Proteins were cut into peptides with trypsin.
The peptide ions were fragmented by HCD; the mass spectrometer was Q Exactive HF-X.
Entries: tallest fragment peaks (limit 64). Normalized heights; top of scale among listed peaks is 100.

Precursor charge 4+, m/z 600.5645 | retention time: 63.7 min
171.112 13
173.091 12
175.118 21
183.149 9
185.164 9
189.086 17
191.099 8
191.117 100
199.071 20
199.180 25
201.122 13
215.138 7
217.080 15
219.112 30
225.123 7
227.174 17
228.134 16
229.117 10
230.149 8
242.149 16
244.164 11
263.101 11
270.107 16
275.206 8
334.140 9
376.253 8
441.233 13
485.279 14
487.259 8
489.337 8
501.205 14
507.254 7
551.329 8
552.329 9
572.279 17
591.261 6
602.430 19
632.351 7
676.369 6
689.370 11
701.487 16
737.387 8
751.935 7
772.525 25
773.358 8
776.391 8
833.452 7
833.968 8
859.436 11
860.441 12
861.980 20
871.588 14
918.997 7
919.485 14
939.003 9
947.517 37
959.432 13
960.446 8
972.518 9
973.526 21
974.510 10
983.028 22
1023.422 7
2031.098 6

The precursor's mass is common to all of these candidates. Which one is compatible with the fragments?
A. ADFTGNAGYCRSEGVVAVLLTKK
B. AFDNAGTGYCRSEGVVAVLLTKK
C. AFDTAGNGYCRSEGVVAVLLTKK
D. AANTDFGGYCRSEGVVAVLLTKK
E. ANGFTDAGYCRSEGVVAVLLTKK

Final answer: C, AFDTAGNGYCRSEGVVAVLLTKK. Matched b and y ions per candidate: 12 for A, 12 for B, 14 for C, 9 for D and 9 for E.

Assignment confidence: 0.99
Fragment ions: y2 +KK (275.206) | y3 +T (376.253) | y4 +L (489.337) | y6 +VL (701.487) | y7 +A (772.525) | y8 +V (871.588) | y14²⁺ (751.935) | y16²⁺ +GY (861.980) | y17²⁺ +N (918.997) | y18²⁺ +G (947.517) | y19²⁺ +A (983.028) | y20³⁺ +T (689.370) | b2 +AF (219.112) | b3 +D (334.140) | y18-NH3²⁺ (939.003) | y19-NH3²⁺ (974.510) | a2 (191.117) | VA internal (171.112) | TA internal (173.091) | DT-CO internal (189.086) | DT-H2O internal (199.071) | LL-CO internal (199.180) | LT internal (215.138) | DT internal (217.080) | LL internal (227.174) | TK internal (230.149) | FD internal (263.101)